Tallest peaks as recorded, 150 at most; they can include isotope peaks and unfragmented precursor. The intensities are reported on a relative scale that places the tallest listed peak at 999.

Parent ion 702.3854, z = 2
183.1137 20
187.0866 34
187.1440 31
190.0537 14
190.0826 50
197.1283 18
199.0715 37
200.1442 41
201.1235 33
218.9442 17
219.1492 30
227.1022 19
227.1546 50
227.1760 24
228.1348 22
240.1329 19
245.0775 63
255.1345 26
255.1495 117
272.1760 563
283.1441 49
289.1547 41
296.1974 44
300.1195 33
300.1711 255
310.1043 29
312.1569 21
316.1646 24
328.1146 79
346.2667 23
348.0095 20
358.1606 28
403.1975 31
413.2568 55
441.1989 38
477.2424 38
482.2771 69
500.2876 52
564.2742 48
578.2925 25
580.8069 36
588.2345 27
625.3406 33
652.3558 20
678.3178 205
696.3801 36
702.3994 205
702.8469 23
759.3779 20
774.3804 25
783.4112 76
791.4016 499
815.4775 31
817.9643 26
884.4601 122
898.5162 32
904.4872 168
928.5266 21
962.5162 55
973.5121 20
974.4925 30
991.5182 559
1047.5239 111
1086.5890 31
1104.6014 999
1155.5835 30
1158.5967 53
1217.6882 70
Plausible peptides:
* WILSILNSGSASR (near certain, 99%)
Modifications: none
Share of listed intensity explained: 66%
Bond coverage: 8 of 12
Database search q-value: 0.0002
Order not fixed by the main ion series: G9-R13
Annotated peaks: y5 477.24 | y6 564.27 | y7 678.32 | y8 791.40 | y9 904.49 | y10 991.52 | y11 1104.60 | y12 1217.69 | b2 300.17 | b3 413.26 | b4 500.29 | y3-NH3 316.16 | y4-NH3 403.20 | y8-NH3 774.38 | y10-H2O 973.51 | y10-NH3 974.49 | y11-H2O 1086.59 | b4-H2O 482.28 | a2 272.18 | internal-LS-H2O 183.11 | internal-LS 201.12 | internal-IL 227.18 | internal-LN 228.13

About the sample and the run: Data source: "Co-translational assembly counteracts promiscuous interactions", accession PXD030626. The analysed material came from Saccharomyces cerevisiae. Experimental condition: material: affinity pull-down eluate. The digest was prepared with trypsin. Acquisition was done on Orbitrap Fusion Lumos. Note that fragments of known charge are reported as if singly charged.